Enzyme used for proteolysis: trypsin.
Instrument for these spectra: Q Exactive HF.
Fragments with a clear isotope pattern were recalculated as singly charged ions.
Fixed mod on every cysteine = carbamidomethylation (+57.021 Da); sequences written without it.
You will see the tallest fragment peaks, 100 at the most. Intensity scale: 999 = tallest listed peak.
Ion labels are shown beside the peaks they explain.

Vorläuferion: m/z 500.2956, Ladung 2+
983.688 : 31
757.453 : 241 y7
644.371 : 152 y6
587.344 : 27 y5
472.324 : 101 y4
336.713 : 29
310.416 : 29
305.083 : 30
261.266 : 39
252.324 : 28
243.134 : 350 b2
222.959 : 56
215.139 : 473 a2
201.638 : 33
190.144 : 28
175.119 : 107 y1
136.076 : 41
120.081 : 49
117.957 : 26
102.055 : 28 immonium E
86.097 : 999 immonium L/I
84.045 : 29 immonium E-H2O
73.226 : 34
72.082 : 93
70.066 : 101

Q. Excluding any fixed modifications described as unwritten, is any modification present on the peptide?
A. No, none.

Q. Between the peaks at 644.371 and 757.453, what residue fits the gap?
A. Observed difference: 113.082. Matching residue: leucine or isoleucine (L/I). Residue mass: 113.084.

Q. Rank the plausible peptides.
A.
1. LEIGDLALR: confident, 99%

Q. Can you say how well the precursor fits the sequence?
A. +0.6 ppm, based on a calculated m/z of 500.2953.

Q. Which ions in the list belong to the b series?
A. b2.

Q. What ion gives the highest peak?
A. m/z 86.097 is immonium L/I: the immonium ion of leucine or isoleucine.